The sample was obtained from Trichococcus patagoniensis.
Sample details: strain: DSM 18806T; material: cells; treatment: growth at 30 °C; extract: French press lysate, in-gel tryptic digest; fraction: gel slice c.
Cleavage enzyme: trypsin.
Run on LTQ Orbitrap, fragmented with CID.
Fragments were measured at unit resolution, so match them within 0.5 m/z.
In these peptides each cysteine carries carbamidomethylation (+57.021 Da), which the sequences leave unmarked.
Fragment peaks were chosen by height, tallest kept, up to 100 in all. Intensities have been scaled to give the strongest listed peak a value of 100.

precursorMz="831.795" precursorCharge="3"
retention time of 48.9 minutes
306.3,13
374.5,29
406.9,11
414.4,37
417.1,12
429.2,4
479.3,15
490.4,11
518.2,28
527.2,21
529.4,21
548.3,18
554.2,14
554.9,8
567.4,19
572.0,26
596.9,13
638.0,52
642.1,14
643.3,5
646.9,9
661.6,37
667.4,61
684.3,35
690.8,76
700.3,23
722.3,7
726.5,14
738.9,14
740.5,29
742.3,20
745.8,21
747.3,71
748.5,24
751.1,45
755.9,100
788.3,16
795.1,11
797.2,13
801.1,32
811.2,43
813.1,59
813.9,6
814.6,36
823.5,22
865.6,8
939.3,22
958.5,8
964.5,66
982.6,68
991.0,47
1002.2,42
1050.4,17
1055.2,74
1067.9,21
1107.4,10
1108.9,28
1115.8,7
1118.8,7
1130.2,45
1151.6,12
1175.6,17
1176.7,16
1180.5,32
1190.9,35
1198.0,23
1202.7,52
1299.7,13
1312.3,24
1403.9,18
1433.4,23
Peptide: YM[Oxidation]NQFKEAGITVIPVVASVALAR [fairly high]
Mods: oxidation on M2; Chemical formula: C113H185N29O32S; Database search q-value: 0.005; From protein: Probable nitronate monooxygenase (C8U37_10977, A0A2T5IKH5); Organism: Trichococcus patagoniensis; Order not shown by the fragments: Y1-F5, K6-E7, A8-T11, P14-S18, V19-A20, L21-R23
Fragment ions: b7++ 479.3; y5+ 529.4; y11++ 548.3; y20+++ or b12-H2O++ 690.8; b5+ 700.3; b7-H2O+ or b17++ 939.3; y10+ 982.6; b20++ 1067.9; b21-H2O++ 1115.8; b10-H2O+ 1180.5; b11+ 1299.7